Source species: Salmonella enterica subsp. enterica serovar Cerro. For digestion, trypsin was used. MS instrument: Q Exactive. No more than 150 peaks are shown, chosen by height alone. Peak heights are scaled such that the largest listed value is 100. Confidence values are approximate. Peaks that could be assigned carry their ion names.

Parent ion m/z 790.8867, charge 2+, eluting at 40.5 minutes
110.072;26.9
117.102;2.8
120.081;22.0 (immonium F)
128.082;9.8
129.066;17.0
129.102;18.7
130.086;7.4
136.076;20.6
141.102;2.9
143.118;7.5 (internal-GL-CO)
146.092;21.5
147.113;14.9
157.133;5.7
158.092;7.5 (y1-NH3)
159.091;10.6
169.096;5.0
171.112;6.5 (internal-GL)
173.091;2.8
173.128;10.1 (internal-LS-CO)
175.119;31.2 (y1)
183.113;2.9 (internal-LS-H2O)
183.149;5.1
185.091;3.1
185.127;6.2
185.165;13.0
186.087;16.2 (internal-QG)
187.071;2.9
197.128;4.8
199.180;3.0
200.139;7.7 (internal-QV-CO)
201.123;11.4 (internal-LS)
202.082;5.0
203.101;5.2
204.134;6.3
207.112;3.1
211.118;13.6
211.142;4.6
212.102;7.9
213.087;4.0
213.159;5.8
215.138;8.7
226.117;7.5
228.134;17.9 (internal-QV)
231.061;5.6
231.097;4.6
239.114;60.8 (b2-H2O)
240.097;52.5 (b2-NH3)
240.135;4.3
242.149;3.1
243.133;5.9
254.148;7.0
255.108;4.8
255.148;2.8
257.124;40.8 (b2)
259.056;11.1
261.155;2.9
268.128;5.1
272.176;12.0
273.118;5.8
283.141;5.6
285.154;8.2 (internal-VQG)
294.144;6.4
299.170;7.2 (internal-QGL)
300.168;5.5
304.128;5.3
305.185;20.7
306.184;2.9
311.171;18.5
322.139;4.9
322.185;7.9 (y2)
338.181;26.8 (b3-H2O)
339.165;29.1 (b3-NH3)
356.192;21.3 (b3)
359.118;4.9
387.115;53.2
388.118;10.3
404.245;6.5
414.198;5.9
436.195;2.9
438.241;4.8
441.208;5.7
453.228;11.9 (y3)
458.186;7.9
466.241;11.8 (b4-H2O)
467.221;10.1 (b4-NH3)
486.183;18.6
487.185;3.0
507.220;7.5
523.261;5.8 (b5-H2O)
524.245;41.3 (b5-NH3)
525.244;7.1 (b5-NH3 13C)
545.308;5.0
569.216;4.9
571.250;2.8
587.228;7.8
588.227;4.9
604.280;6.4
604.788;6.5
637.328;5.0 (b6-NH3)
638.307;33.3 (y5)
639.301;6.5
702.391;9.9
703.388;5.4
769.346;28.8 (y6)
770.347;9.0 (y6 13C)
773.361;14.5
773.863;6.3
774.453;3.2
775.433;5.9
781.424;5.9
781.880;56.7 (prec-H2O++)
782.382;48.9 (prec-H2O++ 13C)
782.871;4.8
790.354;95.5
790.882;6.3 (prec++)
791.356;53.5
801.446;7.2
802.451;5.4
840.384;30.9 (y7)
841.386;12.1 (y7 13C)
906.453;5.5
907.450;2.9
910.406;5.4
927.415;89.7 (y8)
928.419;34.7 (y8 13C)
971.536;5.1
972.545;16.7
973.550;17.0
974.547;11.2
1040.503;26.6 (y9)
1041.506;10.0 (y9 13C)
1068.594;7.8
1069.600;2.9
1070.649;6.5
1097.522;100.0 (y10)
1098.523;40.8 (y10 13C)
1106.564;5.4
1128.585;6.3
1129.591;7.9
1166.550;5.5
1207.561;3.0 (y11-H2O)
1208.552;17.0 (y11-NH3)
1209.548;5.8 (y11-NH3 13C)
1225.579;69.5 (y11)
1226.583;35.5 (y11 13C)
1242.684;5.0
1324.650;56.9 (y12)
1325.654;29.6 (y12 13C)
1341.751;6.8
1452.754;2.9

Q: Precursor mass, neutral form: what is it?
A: A neutral mass of 1579.759 Da follows from (m/z − 1.00728) × 2.

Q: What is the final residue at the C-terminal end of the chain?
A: Arginine (R).

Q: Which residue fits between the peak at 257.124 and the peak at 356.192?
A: They sit 99.068 apart, and that matches valine (V) (residue mass 99.068).

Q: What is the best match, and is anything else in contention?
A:
1) QQVQGLSAMGQMFR: high, 99%

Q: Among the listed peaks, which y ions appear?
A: y1, y2, y3, y5, y6, y7, y8, y9, y10, y11 and y12.